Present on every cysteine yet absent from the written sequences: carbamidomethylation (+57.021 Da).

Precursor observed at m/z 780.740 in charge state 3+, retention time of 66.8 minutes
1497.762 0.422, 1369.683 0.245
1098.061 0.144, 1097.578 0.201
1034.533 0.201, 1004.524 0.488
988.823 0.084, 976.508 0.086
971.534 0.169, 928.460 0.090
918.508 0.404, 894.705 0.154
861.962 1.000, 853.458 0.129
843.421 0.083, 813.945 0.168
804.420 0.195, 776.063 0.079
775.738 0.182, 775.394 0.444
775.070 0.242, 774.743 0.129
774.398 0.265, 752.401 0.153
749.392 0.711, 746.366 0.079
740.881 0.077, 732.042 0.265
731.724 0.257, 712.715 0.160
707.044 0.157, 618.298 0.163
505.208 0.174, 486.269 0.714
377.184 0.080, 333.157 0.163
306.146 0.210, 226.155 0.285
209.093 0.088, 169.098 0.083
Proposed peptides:
1. FGQGDLPKPINSDFRSVFSTK - 0.90
Theoretical neutral mass: 2339.1910 Da | Source protein: E3 SUMO-protein ligase RanBP2 (RANBP2, P49792) | Position in protein: 1459-1479 | Taxon: Homo sapiens | Observed mass: 2339.198 Da
Peak annotations:
| m/z | ion |
|---|---|
| 226.155 | internal PK |
| 333.157 | b3 |
| 486.269 | y8++ |
| 505.208 | b5 |
| 618.298 | b6 |
| 712.715 | y19+++ |
| 740.881 | y13-NH3++ |
| 749.392 | y13++ |
| 774.743 | precursor-H2O+++ |
| 775.070 | precursor-NH3+++ |
| 804.420 | y14-H2O++ |
| 843.421 | b8 |
| 853.458 | y15-NH3++ |
| 861.962 | y15++ |
| 918.508 | y16++ |
| 971.534 | y8 |
| 1004.524 | y18++ |
| 1369.683 | b13 |
| 1497.762 | y13 |

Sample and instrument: The sample originates from Homo sapiens. Sample details: strain: U2OS; treatment: hydroxyurea; time: 2 h; extract: His10-SUMO-2 conjugate purification (denaturing). The digest was prepared with trypsin. Precursors were fragmented using HCD.